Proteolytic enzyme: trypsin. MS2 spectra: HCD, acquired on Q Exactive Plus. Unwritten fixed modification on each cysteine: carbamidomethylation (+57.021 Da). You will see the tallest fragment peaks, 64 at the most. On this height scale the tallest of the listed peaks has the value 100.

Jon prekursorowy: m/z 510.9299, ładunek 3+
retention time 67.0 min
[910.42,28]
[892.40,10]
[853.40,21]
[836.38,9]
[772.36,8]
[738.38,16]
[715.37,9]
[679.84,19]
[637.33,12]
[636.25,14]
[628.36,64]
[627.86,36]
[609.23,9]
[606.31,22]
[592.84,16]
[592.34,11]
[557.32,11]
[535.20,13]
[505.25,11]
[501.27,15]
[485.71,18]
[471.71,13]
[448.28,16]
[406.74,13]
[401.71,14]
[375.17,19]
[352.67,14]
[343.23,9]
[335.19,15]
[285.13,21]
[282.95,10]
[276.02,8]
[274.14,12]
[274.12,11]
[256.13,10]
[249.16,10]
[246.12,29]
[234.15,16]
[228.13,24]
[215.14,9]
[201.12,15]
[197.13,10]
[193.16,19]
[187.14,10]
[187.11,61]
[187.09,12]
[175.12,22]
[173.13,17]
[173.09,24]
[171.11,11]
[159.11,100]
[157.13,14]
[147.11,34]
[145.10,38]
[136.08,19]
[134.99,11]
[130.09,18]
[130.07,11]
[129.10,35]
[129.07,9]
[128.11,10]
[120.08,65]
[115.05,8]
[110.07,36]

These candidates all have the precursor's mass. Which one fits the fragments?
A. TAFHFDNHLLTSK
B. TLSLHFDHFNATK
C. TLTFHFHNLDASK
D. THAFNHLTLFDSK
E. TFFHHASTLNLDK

(A)

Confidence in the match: near certain
Peak labels: [(110.07, "immonium H"), (120.08, "immonium F"), (129.10, "y1-H2O"), (130.09, "y1-NH3"), (145.10, "a2"), (147.11, "y1"), (173.09, "b2"), (234.15, "y2"), (335.19, "y3"), (406.74, "y7++"), (448.28, "y4"), (485.71, "b8++"), (505.25, "prec-NH3+++"), (606.31, "y10++"), (679.84, "y11++"), (715.37, "y12++")]